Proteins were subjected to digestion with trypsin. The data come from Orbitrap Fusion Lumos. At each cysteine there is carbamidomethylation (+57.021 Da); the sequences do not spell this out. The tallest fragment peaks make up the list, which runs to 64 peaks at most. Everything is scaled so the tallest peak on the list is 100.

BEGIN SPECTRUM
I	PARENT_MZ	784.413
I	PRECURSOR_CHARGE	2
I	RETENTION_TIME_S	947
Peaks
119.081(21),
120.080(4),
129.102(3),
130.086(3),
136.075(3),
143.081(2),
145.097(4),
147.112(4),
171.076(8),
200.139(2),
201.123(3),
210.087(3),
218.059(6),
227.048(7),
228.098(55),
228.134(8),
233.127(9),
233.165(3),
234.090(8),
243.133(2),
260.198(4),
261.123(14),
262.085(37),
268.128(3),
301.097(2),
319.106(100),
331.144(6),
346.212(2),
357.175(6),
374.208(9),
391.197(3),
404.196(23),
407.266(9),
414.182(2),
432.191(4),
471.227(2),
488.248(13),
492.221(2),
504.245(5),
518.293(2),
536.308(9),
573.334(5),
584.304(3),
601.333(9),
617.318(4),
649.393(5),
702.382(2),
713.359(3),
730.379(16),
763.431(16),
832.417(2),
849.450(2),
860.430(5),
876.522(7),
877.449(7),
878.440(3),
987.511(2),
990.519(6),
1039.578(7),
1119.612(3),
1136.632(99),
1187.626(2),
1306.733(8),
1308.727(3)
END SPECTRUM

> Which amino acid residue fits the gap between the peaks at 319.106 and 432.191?
The separation is 113.085, consistent with leucine or isoleucine (L/I) at residue mass 113.084.

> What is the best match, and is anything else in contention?
TCGLPYINLEFLK
Chance of being right: 0.99
Alternatives: none found

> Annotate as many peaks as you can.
[(319.106, "b3+"), (1136.632, "y9+"), (262.085, "b2+"), (404.196, "a4+"), (730.379, "int(PYINLE)"), (763.431, "y6+"), (261.123, "int(PY)"), (488.248, "int(PYIN)"), (407.266, "y3+"), (601.333, "int(PYINL)"), (233.127, "int(PY-CO)"), (536.308, "y4+"), (374.208, "int(LPY)"), (234.090, "a2+"), (228.134, "int(IN)"), (1306.733, "y11+"), (1039.578, "y8+"), (876.522, "y7+"), (218.059, "int(CG)"), (357.175, "int(NLE)"), (331.144, "int(CGL)"), (504.245, "int(NLEF)"), (649.393, "y5+"), (432.191, "b4+"), (147.112, "y1+"), (120.080, "imm(F)"), (260.198, "y2+"), (129.102, "y1-H2O+"), (136.075, "imm(Y)"), (130.086, "y1-NH3+"), (1119.612, "y9-NH3+"), (391.197, "int(YIN)"), (243.133, "int(LE)"), (301.097, "b3-H2O+"), (518.293, "y4-H2O+"), (200.139, "int(IN-CO)"), (414.182, "b4-H2O+")]

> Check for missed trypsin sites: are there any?
No.

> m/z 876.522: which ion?
m/z 876.522 corresponds to y7+, i.e. the last 7 residues (INLEFLK), charge 1+.